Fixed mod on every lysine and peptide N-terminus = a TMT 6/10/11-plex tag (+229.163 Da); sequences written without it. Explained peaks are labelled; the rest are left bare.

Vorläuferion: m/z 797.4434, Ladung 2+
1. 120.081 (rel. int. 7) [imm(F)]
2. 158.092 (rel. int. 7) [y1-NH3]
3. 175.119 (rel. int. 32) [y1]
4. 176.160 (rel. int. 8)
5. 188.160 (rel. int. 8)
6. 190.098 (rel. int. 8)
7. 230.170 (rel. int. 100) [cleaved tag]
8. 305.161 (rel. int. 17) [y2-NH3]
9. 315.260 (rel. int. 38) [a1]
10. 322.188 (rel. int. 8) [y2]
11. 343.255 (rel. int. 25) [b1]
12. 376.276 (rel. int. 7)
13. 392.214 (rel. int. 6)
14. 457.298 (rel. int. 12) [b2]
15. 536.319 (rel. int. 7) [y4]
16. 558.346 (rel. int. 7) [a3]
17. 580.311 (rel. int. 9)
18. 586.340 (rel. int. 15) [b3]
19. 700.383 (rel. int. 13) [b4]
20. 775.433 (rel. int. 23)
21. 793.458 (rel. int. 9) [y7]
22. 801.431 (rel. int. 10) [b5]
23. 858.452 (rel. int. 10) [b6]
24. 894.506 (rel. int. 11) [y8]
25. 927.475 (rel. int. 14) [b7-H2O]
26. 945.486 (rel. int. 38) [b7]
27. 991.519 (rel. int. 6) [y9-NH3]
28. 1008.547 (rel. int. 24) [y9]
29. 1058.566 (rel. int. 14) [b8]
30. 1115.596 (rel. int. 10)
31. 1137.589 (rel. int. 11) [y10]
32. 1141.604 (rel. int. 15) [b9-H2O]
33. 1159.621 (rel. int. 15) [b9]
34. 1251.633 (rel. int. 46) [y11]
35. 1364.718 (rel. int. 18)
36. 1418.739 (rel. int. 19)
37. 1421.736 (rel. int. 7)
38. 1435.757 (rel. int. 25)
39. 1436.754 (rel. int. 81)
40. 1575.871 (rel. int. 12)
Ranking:
1. INENTGSITIFR (confidence 99%)
Chemical formula: C67[13C]4H117N18[15N]O22
Calculated monoisotopic mass: 1592.8725 Da
Precursor error: -0.2 ppm
Explained intensity: 68%
Bonds covered: 11 of 11
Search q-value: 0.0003
Neutral mass: 1592.872 Da

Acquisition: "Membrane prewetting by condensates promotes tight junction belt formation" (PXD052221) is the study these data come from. Biological source: Canis lupus familiaris. The sample: strain: MDCK-II. Proteins were subjected to digestion with trypsin. The instrument in this experiment was Orbitrap Fusion Lumos.